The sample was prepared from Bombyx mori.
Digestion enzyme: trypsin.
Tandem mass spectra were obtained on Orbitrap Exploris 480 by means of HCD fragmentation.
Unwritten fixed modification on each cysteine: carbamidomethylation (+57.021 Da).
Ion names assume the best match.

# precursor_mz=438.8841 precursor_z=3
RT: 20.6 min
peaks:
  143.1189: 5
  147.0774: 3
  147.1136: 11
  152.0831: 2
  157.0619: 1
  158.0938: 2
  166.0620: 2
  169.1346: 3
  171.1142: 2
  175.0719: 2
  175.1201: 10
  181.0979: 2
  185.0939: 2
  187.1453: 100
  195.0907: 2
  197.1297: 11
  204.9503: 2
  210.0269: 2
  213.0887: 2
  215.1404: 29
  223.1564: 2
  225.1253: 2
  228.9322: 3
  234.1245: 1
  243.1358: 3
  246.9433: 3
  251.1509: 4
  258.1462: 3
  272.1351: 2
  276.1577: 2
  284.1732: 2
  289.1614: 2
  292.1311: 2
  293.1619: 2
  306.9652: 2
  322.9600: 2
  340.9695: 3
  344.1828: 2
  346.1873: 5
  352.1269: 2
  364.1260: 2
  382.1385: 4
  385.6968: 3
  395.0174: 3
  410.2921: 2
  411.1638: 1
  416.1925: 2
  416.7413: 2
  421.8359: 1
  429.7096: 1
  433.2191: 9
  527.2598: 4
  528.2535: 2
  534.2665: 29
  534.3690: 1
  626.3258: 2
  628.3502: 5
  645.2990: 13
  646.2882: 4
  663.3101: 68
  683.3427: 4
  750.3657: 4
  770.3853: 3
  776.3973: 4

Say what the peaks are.
147.1136 y1
215.1404 a2
225.1253 b2-H2O
243.1358 b2
284.1732 y2
385.6968 y7(2+)
527.2598 y4
528.2535 y10-NH3(2+)
626.3258 y5
683.3427 y6
770.3853 y7

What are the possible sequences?
- ELQSSSGVDQHK	very strong

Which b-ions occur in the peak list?
b2.

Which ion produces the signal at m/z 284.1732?
mz=284.1732; ion=y2; description=the last 2 residues (HK), charge 1+